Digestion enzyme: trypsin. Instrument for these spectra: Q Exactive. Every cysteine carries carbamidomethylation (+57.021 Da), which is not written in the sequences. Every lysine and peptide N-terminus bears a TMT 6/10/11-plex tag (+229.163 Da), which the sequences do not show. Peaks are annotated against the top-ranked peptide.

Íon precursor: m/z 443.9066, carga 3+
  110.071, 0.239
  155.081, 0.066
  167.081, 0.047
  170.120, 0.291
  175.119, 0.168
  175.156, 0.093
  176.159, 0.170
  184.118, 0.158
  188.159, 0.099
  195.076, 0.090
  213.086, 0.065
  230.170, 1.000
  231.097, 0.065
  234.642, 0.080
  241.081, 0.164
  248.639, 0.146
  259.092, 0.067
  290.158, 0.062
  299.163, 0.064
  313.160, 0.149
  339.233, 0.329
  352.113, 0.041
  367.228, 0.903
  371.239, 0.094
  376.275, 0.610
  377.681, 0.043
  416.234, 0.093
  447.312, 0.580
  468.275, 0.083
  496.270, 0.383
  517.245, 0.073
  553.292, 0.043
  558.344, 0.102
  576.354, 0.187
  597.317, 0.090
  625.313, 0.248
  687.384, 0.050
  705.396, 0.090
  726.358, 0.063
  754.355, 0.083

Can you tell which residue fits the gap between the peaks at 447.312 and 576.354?
Spacing 129.042 -> glutamate (E), residue mass 129.043.

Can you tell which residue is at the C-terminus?
K (lysine).

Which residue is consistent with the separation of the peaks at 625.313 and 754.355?
The separation is 129.042, consistent with glutamate (E) at residue mass 129.043.

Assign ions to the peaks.
376.275 (y1) | 447.312 (y2) | 576.354 (y3) | 705.396 (y4) | 367.228 (b1) | 184.118 (b1^2) | 496.270 (b2) | 248.639 (b2^2) | 625.313 (b3) | 313.160 (b3^2) | 754.355 (b4) | 377.681 (b4^2) | 558.344 (y3-18) | 687.384 (y4-18) | 339.233 (a1) | 468.275 (a2) | 597.317 (a3) | 726.358 (a4) | 231.097 (internal EE-28) | 241.081 (internal EE-18) | 259.092 (internal EE) | 110.071 (Imm-H) | 230.170 (tag ion)

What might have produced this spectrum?
HEEEEAK
Estimated confidence: almost certain, 99%
Competing matches: none close

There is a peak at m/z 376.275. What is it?
m/z 376.275 is y1: the last residue (K), charge 1+.

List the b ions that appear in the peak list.
b1, b2, b3 and b4.

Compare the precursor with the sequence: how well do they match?
Calc. m/z 443.9065, error +0.1 ppm.